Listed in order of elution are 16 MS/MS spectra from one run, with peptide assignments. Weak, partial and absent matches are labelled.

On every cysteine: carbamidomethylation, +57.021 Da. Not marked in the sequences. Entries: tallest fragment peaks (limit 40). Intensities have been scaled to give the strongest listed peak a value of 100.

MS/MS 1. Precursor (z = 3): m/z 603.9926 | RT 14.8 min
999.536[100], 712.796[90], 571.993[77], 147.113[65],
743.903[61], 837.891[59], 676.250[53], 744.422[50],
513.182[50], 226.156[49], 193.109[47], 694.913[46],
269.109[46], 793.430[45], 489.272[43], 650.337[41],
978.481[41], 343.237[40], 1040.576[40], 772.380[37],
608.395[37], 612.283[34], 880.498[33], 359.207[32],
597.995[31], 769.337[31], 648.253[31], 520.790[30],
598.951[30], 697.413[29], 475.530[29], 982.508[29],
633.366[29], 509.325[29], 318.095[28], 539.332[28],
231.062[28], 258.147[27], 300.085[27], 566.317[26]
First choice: DDSVKPKPEEDVKPVK - fairly high
Mods: none
Formula: C79H132N20O28
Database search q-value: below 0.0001
Stretches of unproven order: P6-K7, P8-K13, P14-V15
Matched peaks:
147.113  y1
343.237  y3
1040.576  y9
612.283  b11-NH3²⁺
597.995  precursor-H2O³⁺
520.790  y9²⁺
697.413  y12²⁺
633.366  y11²⁺
318.095  b3
231.062  b2
300.085  b3-H2O

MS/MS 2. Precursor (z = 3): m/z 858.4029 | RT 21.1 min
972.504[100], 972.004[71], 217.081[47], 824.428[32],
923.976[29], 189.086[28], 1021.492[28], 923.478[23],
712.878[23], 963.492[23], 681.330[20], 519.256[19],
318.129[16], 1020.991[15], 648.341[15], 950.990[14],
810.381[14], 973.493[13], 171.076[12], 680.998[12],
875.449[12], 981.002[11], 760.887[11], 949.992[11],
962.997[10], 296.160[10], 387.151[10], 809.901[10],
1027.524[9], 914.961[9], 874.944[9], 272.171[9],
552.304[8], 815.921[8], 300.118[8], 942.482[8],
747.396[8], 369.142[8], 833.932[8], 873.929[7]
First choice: SETSQPPTPGS[Phospho]PSHSPLHSGPRPR - fairly high
Mods: phosphorylation on S11
Formula: C105H166N35O39P
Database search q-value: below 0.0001
Stretches of unproven order: S1-E2, S4-Q5, P6-S11, P12-H14, S15-R22, P23-R24
Matched peaks:
972.504  y19-H3PO4²⁺ isotope
972.004  y19-H3PO4²⁺
217.081  b2
824.428  y16-H3PO4²⁺
923.976  y18-H3PO4²⁺ isotope
189.086  a2
1021.492  y19²⁺ isotope
923.478  y18-H3PO4²⁺
712.878  y13²⁺
318.129  b3
1020.991  y19²⁺
875.449  y17-H3PO4²⁺ isotope
296.160  int(PPT)
387.151  b4-H2O
874.944  y17-H3PO4²⁺
272.171  y2
552.304  y10²⁺
300.118  b3-H2O

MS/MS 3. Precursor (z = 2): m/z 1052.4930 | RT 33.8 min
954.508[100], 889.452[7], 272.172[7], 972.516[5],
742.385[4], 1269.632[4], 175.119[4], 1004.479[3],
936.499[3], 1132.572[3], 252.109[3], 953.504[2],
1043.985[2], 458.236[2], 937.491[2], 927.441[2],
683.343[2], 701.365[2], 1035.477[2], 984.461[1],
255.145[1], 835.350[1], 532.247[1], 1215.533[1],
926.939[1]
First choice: HNGPENWHKDFPIANGDR - fairly high
Mods: none
Formula: C92H130N30O28
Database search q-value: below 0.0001
Stretches of unproven order: H1-N2, G3-W7, P12-I13, A14-D17
Matched peaks:
889.452  y8
742.385  y7
1269.632  y11
175.119  y1
1004.479  y9
1132.572  y10
252.109  b2
1043.985  precursor-NH3²⁺
927.441  y16²⁺ isotope
835.350  b7
532.247  y5
1215.533  b10
926.939  y16²⁺

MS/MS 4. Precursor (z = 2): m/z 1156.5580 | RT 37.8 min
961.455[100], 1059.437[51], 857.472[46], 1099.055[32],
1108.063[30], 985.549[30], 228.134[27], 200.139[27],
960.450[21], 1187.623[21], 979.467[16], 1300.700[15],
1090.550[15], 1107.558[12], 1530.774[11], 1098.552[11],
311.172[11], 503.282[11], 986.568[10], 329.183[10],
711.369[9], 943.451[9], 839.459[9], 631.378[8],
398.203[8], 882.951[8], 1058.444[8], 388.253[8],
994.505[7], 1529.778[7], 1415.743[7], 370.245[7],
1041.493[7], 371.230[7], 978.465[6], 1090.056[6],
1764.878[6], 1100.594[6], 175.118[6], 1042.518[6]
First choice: NLTS[Phospho]SSLNDISDKPEKDQLK - low; alternatively NLTSSS[Phospho]LNDISDKPEKDQLK - very low; alternatively NLTSS[Phospho]SLNDISDKPEKDQLK - very low
Matched peaks, assuming the first:
857.472  y7
228.134  b2
200.139  a2
1187.623  y10
1300.700  y11
1107.558  precursor-H3PO4²⁺
1530.774  y13 isotope
311.172  b3-H2O
503.282  y4
329.183  b3
711.369  int(PEKDQL)
839.459  y7-H2O
631.378  y5
398.203  b4-H3PO4
388.253  y3
1529.778  y13
1415.743  y12
370.245  y3-H2O
371.230  y3-NH3
1100.594  y9

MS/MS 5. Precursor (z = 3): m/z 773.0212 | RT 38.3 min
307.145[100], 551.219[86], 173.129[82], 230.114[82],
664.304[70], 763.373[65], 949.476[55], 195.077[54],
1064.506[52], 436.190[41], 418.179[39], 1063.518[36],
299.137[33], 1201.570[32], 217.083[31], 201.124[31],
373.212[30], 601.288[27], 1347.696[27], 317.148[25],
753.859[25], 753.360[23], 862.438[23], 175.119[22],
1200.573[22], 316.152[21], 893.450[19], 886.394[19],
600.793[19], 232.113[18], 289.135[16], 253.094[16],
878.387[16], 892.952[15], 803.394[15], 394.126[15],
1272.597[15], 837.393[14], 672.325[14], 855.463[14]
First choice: TDVT[Phospho]PSTTSPPSYDSVTKPEK - very low; alternatively TDVTPSTTS[Phospho]PPSYDSVTKPEK - very low; alternatively TDVTPSTTSPPSY[Phospho]DSVTKPEK - very low; alternatively TDVTPS[Phospho]TTSPPSYDSVTKPEK - very low
Matched peaks, assuming the first:
217.083  b2
373.212  y3
1347.696  y12
862.438  y16²⁺
316.152  b3

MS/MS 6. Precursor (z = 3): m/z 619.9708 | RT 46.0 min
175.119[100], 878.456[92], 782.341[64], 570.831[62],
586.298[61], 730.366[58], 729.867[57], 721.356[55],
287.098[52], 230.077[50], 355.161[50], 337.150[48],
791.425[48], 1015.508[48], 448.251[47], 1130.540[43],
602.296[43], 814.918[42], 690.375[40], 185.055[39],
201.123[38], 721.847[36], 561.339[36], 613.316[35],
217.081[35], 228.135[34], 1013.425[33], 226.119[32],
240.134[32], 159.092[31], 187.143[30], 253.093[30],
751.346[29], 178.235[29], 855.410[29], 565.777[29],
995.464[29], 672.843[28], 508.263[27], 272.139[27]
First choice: DNGLNTLDHSTEISVSR - high
Mods: none
Formula: C75H124N24O31
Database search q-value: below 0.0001
Stretches of unproven order: D1-N2, T6-L7, S14-S16
Matched peaks:
175.119  y1
878.456  y8
730.366  y13²⁺ isotope
729.867  y13²⁺
721.356  y13-NH3²⁺
287.098  b3
230.077  b2
791.425  y7
1015.508  y9
448.251  y4
1130.540  y10
814.918  y15²⁺
690.375  y6
201.123  int(IS)
561.339  y5
613.316  y11-H2O²⁺
228.135  int(LN)
253.093  int(DH)
565.777  y10²⁺
672.843  y12²⁺
508.263  y9²⁺

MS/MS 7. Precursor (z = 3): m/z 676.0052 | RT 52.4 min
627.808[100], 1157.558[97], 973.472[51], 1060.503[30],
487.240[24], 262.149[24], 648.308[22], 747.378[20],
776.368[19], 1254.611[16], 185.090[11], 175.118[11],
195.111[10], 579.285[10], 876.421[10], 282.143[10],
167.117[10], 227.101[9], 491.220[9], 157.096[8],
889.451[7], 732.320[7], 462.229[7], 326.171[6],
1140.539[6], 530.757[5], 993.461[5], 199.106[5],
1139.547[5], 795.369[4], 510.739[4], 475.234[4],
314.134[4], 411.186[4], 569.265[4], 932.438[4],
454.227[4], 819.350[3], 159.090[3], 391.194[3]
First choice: EASQHEIKDVLVWSNDR - fairly high
Mods: none
Formula: C87H136N26O30
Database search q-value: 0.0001
Stretches of unproven order: E1-I7, D9-V10, V12-W13, S14-D16
Matched peaks:
776.368  y6
175.118  y1
491.220  y4
889.451  y7
462.229  b8²⁺
795.369  b7
510.739  b9-H2O²⁺
159.090  Imm-W

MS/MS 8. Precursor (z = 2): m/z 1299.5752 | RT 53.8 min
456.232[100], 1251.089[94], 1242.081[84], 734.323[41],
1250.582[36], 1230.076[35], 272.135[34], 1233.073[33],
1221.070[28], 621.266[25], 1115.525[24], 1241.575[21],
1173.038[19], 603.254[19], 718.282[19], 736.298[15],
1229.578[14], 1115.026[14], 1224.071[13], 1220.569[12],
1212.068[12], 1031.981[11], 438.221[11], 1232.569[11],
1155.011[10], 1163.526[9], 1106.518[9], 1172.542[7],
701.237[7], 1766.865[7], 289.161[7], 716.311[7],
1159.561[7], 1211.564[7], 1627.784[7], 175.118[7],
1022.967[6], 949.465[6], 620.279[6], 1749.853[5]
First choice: RDS[Phospho]FDDRGPSLNPVLDYDHGSR - medium; alternatively RDSFDDRGPS[Phospho]LNPVLDYDHGSR - very low
Matched peaks, assuming the first:
456.232  y4
1251.089  precursor-H3PO4²⁺ isotope
734.323  y6
1250.582  precursor-H3PO4²⁺
272.135  b2
1115.525  y20-H3PO4²⁺ isotope
1173.038  y21-H3PO4²⁺ isotope
603.254  b5-H3PO4
718.282  b6-H3PO4
1115.026  y20-H3PO4²⁺
438.221  y4-H2O
1155.011  y20-H2O²⁺
1163.526  b21-H3PO4²⁺
1172.542  y21-H3PO4²⁺
701.237  b5
1766.865  b16-H3PO4
716.311  y6-H2O
175.118  y1
1022.967  b18-H3PO4²⁺
949.465  y17²⁺

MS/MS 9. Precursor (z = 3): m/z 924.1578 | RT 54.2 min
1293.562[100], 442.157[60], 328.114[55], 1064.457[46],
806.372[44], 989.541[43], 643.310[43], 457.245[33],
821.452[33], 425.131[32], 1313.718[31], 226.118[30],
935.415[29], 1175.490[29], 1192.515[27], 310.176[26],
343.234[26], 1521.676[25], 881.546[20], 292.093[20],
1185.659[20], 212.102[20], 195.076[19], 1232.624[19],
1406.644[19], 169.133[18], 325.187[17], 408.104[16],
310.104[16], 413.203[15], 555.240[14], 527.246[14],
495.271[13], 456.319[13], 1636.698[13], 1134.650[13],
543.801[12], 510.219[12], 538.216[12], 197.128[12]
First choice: KLLEHAEPAPVQPQPSS[Phospho]PQTVLPVK - medium; alternatively KLLEHAEPAPVQPQPS[Phospho]SPQTVLPVK - very low
Matched peaks, assuming the first:
989.541  b9
821.452  b7
1313.718  b12
343.234  y3
881.546  y8
1185.659  b11
1232.624  y11
169.133  b3-H2O²⁺
325.187  int(PVQ)
495.271  b9²⁺
456.319  y4
1134.650  y11-H3PO4
543.801  b10²⁺
Likely interfering peptide: NPDDITQEEYGEFYK (2+), giving b2 212.102, y2 310.176, b4 442.157, y3 457.245, b5 555.240, y5 643.310, y6 806.372, y7 935.415, y8 1064.457, y9 1192.515, y10 1293.562, y11 1406.644, y12 1521.676, y13 1636.698

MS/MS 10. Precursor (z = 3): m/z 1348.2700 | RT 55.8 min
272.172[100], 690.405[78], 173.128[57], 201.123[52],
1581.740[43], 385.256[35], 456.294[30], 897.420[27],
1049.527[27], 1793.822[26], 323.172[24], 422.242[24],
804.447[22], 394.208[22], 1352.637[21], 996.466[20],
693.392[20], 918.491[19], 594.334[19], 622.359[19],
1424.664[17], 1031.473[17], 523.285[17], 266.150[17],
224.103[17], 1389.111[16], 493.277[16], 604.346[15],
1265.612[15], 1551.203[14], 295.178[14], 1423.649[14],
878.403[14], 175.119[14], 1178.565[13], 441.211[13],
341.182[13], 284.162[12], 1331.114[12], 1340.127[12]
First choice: TVVGPSVAPGNTAPS[Phospho]PSSPTS[Phospho]PTPDGTASSEMNNPHAIPR - very low; alternatively TVVGPSVAPGNTAPS[Phospho]PSS[Phospho]PTSPTPDGTASSEMNNPHAIPR - very low; alternatively TVVGPSVAPGNTAPSPSS[Phospho]PTS[Phospho]PTPDGTASSEMNNPHAIPR - very low; alternatively TVVGPS[Phospho]VAPGNTAPSPSSPTS[Phospho]PTPDGTASSEMNNPHAIPR - very low
Matched peaks, assuming the first:
272.172  y2
690.405  y6
173.128  a2
201.123  b2
1581.740  y15
385.256  y3
456.294  y4
897.420  y17²⁺
1049.527  y9
1793.822  y17
804.447  y7
1352.637  y12
996.466  y19²⁺
693.392  b8-H2O
918.491  y8
622.359  b7-H2O
523.285  b6-H2O
266.150  int(PSV-H2O)
1265.612  y11
175.119  y1
1178.565  y10
441.211  int(PGNTA)
341.182  int(VGPS)
284.162  int(PSV)

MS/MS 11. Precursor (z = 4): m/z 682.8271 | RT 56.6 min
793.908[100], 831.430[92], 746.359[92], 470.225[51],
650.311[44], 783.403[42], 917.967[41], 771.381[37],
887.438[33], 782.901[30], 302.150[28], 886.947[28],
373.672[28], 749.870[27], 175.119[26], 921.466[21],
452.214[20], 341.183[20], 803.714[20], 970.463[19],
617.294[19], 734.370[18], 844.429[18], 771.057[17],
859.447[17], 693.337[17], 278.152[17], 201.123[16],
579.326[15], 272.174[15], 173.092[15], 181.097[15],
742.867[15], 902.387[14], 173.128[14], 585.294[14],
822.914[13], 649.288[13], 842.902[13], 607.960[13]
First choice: ATFPDKEPT[Phospho]PPPVTSSHLPSHFMK - fairly high
Mods: phosphorylation on T9
Formula: C121H183N30O38PS
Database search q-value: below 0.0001
Stretches of unproven order: A1-T2, P4-E7, P8-T9, P12-H17, P19-F22, M23-K24
Matched peaks:
831.430  y15²⁺
746.359  y6
470.225  int(PDKE)
783.403  y14²⁺ isotope
782.901  y14²⁺
302.150  b3-H2O
921.466  y17-H3PO4²⁺
341.183  int(PDK)
803.714  y21³⁺
970.463  y17²⁺
734.370  y13²⁺
859.447  y7
278.152  y2
173.092  b2
822.914  y15-NH3²⁺

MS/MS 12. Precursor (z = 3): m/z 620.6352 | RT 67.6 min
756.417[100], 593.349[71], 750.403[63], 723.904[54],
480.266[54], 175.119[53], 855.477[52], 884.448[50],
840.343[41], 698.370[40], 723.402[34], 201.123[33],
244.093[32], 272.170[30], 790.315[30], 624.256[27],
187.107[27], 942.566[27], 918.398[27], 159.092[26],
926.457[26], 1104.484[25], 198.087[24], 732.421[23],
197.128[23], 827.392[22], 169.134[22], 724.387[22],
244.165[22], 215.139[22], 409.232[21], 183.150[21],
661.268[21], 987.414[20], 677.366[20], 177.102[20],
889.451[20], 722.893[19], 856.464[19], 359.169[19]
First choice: RAS[Phospho]TQFSFVYLAHPR - low; alternatively RAST[Phospho]QFSFVYLAHPR - very low; alternatively RASTQFS[Phospho]FVYLAHPR - very low
Matched peaks, assuming the first:
756.417  y6
593.349  y5
480.266  y4
175.119  y1
855.477  y7
840.343  b7-H2O
272.170  y2
624.256  b5
1104.484  b9
409.232  y3
987.414  b8-H2O

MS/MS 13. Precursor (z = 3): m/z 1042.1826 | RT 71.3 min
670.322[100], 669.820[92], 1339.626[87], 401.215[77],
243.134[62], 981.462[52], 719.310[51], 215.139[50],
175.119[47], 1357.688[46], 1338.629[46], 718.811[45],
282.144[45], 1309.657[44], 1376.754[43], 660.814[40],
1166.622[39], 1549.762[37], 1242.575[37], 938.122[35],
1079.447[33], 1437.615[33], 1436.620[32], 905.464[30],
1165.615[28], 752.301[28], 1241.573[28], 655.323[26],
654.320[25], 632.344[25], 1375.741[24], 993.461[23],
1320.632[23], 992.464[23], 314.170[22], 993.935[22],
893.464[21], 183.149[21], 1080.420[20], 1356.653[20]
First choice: LEAPPSPSLGSGLGSKPLPPYPTEPSS[Phospho]PER - medium; alternatively LEAPPSPSLGSGLGSKPLPPYPTEPS[Phospho]SPER - very low
Matched peaks, assuming the first:
670.322  y12-H3PO4²⁺ isotope
669.820  y12-H3PO4²⁺
401.215  y3
243.134  b2
981.462  y9-H3PO4
719.310  y12²⁺ isotope
215.139  a2
175.119  y1
1338.629  y12-H3PO4
718.811  y12²⁺
282.144  int(PPS)
1242.575  y11-H3PO4 isotope
1079.447  y9
1437.615  y12 isotope
1436.620  y12
752.301  y6
1241.573  y11-H3PO4
654.320  y6-H3PO4
314.170  b3

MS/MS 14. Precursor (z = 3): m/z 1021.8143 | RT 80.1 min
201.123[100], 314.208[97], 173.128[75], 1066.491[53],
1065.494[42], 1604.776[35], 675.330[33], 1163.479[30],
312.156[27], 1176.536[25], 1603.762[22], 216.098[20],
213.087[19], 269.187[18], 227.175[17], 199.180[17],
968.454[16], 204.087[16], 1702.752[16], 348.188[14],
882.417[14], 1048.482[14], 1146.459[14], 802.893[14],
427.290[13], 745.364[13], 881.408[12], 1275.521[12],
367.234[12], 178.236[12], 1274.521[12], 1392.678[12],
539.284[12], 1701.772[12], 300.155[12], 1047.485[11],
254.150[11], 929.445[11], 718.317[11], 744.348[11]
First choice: SLLLADSNGYTNLPDVVQPSHS[Phospho]PTENSK - fairly high
Mods: phosphorylation on S22
Formula: C128H204N35O50P
Stretches of unproven order: S1-L2, A5-Q18, P19-S22, P23-E25, N26-K28
Matched peaks:
201.123  b2
314.208  b3
173.128  a2
1066.491  y10-H3PO4 isotope
1065.494  y10-H3PO4
1604.776  y15-H3PO4 isotope
675.330  y6
1163.479  y10
312.156  int(PDV)
1603.762  y15-H3PO4
216.098  int(TN)
213.087  int(PD)
227.175  int(LL)
199.180  int(LL-CO)
968.454  y9-H3PO4
348.188  y3
882.417  y8-H3PO4 isotope
1146.459  y10-NH3
427.290  b4
881.408  y8-H3PO4
1275.521  y11-NH3 isotope
1274.521  y11-NH3
539.284  int(PDVVQ)
300.155  int(LAD)
744.348  y7-H3PO4

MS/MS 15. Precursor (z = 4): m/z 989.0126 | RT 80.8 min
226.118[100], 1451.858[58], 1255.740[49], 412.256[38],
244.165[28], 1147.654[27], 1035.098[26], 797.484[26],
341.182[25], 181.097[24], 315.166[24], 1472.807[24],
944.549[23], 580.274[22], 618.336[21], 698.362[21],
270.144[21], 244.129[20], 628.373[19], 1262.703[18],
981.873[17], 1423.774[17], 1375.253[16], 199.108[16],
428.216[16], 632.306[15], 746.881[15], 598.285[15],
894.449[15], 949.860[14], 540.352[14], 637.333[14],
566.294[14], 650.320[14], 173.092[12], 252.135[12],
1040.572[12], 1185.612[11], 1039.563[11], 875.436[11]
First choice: ATAAPTAASST[Phospho]PPPEGATPQPGVHNLPVPTLFGTVKPAPK - low; alternatively ATAAPT[Phospho]AASSTPPPEGATPQPGVHNLPVPTLFGTVKPAPK - very low; alternatively ATAAPTAASS[Phospho]TPPPEGATPQPGVHNLPVPTLFGTVKPAPK - very low; alternatively ATAAPTAAS[Phospho]STPPPEGATPQPGVHNLPVPTLFGTVKPAPK - very low
Matched peaks, assuming the first:
226.118  b3-H2O
1451.858  y14
1255.740  y12
412.256  y4
244.165  y2
1147.654  y22²⁺
1035.098  y20²⁺
797.484  y8
341.182  int(TAAP)
181.097  int(PT-H2O)
315.166  b4
944.549  y9
618.336  int(PGVHNL)
270.144  int(APT)
244.129  b3
628.373  y12²⁺
981.873  y29³⁺
1423.774  y28²⁺
1375.253  y27²⁺
199.108  int(PT)
428.216  int(PTAAS)
540.352  y5
637.333  b8-H2O
566.294  b7-H2O
173.092  b2
252.135  int(APT-H2O)

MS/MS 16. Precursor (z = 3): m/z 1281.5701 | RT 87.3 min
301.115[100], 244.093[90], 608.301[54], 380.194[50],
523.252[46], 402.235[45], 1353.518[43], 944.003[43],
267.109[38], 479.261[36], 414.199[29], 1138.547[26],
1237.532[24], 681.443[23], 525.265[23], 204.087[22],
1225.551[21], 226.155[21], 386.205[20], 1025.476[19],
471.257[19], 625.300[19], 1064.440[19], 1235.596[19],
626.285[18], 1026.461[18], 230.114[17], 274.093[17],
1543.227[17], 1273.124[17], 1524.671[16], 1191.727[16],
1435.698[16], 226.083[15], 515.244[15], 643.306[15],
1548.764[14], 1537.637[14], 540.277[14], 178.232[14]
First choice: NEGITQPLPDSPKPMGTDQAIDALSSDFTCSS[Phospho]PTGK - medium
Matched peaks:
301.115  b3
244.093  b2
402.235  y4
414.199  b4
525.265  int(PDSPK)
386.205  a4
471.257  y5-H3PO4
625.300  b6-H2O
626.285  b6-NH3
226.083  b2-H2O
515.244  b5
643.306  b6
1537.637  y14

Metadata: Sample: Mus musculus. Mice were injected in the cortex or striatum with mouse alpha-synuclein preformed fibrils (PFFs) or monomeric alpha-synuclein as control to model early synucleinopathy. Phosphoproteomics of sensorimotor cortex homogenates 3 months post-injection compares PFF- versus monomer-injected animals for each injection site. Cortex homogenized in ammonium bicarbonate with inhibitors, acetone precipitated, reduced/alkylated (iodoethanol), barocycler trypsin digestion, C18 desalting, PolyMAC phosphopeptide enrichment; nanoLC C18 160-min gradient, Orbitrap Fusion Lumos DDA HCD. Experimental condition: strain: C57; material: sensorimotor cortex homogenate; treatment: alpha-synuclein preformed fibrils; time: 3 months post-injection; extract: phosphopeptide enrichment (PolyMAC). The proteins had been digested by trypsin. The fragmentation method was HCD, and the measurements were made on Orbitrap Fusion Lumos.